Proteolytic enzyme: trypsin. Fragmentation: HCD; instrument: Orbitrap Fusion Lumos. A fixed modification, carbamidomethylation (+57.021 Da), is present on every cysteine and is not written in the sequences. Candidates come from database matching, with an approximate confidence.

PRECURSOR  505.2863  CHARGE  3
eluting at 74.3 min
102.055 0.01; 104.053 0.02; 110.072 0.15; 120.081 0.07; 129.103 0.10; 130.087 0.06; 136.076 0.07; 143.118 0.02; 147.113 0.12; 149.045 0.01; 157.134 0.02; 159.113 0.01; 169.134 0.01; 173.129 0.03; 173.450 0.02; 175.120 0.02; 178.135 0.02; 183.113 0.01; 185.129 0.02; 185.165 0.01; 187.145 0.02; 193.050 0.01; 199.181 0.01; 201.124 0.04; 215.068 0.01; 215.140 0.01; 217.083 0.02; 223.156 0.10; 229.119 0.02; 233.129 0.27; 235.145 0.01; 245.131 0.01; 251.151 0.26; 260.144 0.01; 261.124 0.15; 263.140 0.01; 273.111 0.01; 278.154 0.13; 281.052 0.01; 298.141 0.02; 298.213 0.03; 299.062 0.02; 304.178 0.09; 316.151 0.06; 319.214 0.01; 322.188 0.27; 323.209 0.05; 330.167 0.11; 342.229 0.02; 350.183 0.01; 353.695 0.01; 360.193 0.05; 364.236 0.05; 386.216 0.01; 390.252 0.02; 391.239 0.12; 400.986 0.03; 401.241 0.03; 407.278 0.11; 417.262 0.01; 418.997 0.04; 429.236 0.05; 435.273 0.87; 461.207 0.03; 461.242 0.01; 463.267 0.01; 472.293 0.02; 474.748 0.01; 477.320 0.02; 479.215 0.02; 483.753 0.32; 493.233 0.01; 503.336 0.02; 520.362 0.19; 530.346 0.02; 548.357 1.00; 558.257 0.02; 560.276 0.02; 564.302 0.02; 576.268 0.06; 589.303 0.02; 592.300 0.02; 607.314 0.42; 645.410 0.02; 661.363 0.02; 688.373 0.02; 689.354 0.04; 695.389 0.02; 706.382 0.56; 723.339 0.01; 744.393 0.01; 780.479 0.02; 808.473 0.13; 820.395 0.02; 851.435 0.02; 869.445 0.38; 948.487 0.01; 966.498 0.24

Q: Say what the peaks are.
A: 147.11 -> y1 +K, 278.15 -> y2 +M, 391.24 -> y3 +L, 607.31 -> y5 +TD, 706.38 -> y6 +V, 353.70 -> y6^2+, 869.45 -> y7 +Y, 966.50 -> y8 +P, 483.75 -> y8^2+, 251.15 -> b2 +HL, 322.19 -> b3 +A, 435.27 -> b4 +L, 548.36 -> b5 +L, 645.41 -> b6 +P, 323.21 -> b6^2+, 808.47 -> b7 +Y, 129.10 -> y1-H2O, 130.09 -> y1-NH3, 260.14 -> y2-H2O, 261.12 -> y2-NH3, 589.30 -> y5-H2O, 688.37 -> y6-H2O, 689.35 -> y6-NH3, 851.44 -> y7-H2O, 948.49 -> y8-H2O, 474.75 -> y8-H2O^2+, 304.18 -> b3-H2O, 417.26 -> b4-H2O, 530.35 -> b5-H2O, 223.16 -> a2, 407.28 -> a4, 520.36 -> a5, 780.48 -> a7, 157.13 -> LA-CO internal, 173.13 -> VT-CO internal, 183.11 -> VT-H2O internal, 185.13 -> LA internal, 201.12 -> VT internal, 217.08 -> TD internal, 229.12 -> DL internal, 235.15 -> YV-CO internal, 245.13 -> LM internal, 263.14 -> YV internal, 298.14 -> VTD-H2O internal, 298.21 -> LAL internal, 316.15 -> VTD internal, 330.17 -> TDL internal, 360.19 -> PYV internal, 429.24 -> VTDL internal, 461.21 -> TDLM internal, 461.24 -> PYVT internal, 479.22 -> YVTD internal, 576.27 -> PYVTD internal, 104.05 -> imm. M, 110.07 -> imm. H, 136.08 -> imm. Y

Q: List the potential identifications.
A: HLALLPYVTDLMK
Assignment confidence: very high, 99%

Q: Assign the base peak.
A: For m/z 548.357, the assignment is b5: the first 5 residues (HLALL), charge 1+.